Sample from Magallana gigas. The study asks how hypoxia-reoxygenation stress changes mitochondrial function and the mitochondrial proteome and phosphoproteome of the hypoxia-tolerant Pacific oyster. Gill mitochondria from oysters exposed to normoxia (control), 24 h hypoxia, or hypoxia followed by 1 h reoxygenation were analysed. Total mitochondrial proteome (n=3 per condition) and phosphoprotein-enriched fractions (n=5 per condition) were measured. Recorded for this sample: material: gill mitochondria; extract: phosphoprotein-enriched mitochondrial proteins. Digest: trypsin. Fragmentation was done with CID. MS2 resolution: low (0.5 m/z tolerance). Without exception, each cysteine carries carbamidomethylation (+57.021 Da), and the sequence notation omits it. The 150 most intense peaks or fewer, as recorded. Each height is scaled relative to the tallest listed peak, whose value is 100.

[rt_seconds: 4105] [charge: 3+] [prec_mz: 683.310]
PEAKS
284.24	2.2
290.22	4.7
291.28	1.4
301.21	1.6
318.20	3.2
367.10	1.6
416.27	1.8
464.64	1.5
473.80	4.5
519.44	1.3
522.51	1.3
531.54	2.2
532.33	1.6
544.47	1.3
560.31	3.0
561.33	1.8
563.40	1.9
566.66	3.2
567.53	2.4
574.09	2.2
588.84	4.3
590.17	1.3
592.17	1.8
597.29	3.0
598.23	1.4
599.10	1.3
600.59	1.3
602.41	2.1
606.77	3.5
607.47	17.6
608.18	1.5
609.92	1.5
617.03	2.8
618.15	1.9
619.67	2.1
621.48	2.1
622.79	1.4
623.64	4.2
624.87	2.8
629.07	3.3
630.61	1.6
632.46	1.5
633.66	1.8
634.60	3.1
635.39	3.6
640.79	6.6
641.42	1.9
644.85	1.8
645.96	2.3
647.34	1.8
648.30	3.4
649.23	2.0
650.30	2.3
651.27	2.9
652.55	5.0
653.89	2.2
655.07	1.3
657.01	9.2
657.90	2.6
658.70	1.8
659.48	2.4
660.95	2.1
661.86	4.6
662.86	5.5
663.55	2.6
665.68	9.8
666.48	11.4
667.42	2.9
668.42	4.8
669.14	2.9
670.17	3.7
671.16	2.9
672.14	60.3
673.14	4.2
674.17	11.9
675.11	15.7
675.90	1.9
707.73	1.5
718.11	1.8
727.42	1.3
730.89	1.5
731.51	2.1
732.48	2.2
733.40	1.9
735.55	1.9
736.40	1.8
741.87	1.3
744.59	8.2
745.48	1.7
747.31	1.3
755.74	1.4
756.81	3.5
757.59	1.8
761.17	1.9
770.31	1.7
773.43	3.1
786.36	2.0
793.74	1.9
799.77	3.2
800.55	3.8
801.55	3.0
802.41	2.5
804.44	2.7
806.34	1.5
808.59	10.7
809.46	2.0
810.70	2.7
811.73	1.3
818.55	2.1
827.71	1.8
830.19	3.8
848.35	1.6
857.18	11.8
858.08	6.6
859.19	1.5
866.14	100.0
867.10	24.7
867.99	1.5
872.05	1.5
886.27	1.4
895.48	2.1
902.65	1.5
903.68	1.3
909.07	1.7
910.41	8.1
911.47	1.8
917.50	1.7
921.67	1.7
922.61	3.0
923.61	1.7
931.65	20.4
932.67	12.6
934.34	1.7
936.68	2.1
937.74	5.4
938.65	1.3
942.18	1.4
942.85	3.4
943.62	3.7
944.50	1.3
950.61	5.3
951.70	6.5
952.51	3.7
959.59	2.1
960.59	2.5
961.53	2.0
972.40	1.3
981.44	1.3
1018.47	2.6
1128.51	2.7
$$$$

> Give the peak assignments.
284.24,y2 +HK
560.31,y4 +FE
744.59,y12^2+
808.59,y13^2+ +Q
866.14,y14^2+ +D
931.65,y15^2+ +M
318.20,b2 +WM
675.11,b5 +DQN
857.18,y14-H2O^2+
672.14,b11-NH3^2+ or y5-NH3

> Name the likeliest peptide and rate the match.
* WMDQNQLADKEEFEHK, confident

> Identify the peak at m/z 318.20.
Peak at m/z 318.20, assigned b2: the first 2 residues (WM), charge 1+.

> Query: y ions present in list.
y2, y4, y12, y13, y14 and y15.